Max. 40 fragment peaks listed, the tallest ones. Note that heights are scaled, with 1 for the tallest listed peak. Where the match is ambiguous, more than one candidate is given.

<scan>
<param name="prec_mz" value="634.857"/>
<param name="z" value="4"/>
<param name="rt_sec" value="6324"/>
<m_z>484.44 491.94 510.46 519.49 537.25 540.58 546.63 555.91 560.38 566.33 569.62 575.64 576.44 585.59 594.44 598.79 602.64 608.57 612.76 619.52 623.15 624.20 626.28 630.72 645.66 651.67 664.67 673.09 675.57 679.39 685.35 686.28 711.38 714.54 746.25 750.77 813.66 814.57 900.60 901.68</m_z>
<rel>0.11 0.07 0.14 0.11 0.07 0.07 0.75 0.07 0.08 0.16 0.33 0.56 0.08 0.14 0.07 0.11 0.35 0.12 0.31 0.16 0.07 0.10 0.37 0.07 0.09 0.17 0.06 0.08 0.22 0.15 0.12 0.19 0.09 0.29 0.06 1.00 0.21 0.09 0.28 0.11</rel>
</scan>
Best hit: [TMT6plex]-LRVTGPEGALFEHSVETPLVR
Conf.: 99%
Modified residues: a TMT 6/10/11-plex tag on the N-terminus | Explained intensity: 47% | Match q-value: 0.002 | Protein match: Gamma-sarcoglycan (Sgcg, P82348) | Position in protein: 165-185 | Organism: Mus musculus
Identified fragments: b12^2 (750.77) | b13^3 (546.63) | b10^2 (612.76) | y6 (714.54) | y8 (900.60) | y7 (813.66) | b11^2 (686.28) | y5 (585.59) | y8 13C (901.68) | y4 (484.44) | y7 13C (814.57) | b9^2 (555.91) | b7^2 (491.94)

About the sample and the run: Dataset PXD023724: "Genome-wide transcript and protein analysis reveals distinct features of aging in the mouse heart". The sample derives from Mus musculus. Experimental condition: strain: Diversity Outbred; material: heart; mixed in run: 10 mice of ages 6, 12 and 18 months, both sexes. The proteins had been digested by trypsin. Setup: Orbitrap Fusion, CID. Low-resolution MS/MS; allow 0.5 m/z on fragment masses.